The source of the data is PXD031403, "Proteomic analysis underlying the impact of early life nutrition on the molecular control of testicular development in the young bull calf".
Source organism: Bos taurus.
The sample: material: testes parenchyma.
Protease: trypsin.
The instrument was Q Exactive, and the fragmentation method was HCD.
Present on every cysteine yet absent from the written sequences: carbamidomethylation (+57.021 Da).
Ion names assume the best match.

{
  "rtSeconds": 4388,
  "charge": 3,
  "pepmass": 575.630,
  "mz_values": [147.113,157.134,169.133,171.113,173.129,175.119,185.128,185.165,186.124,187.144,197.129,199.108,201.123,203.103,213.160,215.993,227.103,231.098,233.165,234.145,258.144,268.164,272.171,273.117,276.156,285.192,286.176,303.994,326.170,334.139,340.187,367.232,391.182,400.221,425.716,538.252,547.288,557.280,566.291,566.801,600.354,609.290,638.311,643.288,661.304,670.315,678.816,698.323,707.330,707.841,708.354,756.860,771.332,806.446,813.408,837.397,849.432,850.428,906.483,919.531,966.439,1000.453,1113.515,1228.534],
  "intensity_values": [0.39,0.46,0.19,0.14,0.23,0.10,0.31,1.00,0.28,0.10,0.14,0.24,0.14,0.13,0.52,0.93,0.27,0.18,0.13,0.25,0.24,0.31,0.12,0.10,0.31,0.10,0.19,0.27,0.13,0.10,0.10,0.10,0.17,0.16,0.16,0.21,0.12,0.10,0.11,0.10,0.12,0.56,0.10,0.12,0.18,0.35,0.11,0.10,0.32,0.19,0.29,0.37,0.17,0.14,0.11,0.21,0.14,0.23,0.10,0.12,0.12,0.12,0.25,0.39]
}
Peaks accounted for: y1 (147.11), y2 (276.16), y3 (391.18), y4 (538.25), y5 (609.29), y6 (708.35), y7 (837.40), y8 (966.44), y9 (1113.52), y10 (1228.53), y11 2+ (678.82), y12 2+ (707.33), y13 2+ (756.86), y14 2+ (813.41), b2 (213.16), y2-H2O (258.14), y11-NH3 2+ (670.32), y12-H2O 2+ (698.32), a2 (185.17), int VA (171.11), int GK (186.12), int VGK (285.19), int AFD (334.14), int VGKN(+0.98) (400.22)
Peptide call: VLVGKN(+0.98)FEEVAFDEK (prob. 0.98)
PTMs: deamidation on N6
Elemental formula: C79H121N17O26
Theoretical neutral mass: 1723.8669 Da
Matched intensity: 48%
Backbone bonds with an ion: 14 of 14
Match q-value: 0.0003
Protein: Protein disulfide-isomerase (P4HB, P05307)
Location: 373-387
Species: Bos taurus
Order not shown by the fragments: none